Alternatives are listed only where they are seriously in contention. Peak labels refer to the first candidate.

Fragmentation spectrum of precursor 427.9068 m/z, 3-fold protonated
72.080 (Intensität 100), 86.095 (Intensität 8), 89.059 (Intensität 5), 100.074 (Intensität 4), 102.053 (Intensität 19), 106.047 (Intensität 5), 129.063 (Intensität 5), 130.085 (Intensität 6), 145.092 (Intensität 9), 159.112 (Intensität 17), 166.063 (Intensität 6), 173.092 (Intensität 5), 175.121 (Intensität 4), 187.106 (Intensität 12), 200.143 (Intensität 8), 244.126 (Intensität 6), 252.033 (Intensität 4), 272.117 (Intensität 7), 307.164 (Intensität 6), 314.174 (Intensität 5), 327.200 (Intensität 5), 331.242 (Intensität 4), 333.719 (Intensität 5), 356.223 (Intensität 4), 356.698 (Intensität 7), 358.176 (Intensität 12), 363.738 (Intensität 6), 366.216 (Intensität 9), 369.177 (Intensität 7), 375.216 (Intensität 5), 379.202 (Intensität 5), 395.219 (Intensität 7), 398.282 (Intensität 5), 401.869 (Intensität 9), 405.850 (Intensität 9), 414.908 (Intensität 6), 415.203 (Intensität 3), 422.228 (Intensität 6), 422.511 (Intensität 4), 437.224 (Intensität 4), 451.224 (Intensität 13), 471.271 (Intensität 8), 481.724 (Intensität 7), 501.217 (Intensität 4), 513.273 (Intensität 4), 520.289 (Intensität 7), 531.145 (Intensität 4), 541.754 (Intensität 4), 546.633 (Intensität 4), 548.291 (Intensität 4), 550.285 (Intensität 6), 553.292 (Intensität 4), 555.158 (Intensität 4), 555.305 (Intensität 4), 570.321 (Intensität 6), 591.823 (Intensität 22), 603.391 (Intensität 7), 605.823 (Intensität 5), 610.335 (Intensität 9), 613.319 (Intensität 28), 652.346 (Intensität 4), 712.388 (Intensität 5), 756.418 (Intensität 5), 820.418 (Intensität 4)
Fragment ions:
m/z 72.080: imm V
m/z 86.095: imm L/I
m/z 159.112: a2
m/z 175.121: y1
m/z 187.106: b2
m/z 244.126: b3
m/z 307.164: y5++
m/z 327.200: VNI internal
m/z 356.698: y6++
m/z 379.202: y3
m/z 422.228: p-NH3+++
m/z 553.292: b6-NH3
m/z 570.321: b6
m/z 591.823: y11++
m/z 613.319: y5
m/z 712.388: y6
Rank 1: VSGVNIVPHFGR - secure
PTMs: none; Error: -0.3 ppm; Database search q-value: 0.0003; Observed mass: 1280.699 Da; Order not shown by the fragments: V4-I6, P8-H9, F10-G11

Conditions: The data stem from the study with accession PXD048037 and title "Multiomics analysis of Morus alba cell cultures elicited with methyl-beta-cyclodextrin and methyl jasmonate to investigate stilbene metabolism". Sample from Morus alba. Sample conditions: material: suspension culture cells; extract: total protein, phenol extraction, tryptic digest; treatment: control (unelicited); time: 72 h. The digest was prepared with trypsin. Data were collected with CID fragmentation on 6550 iFunnel Q-TOF LC/MS.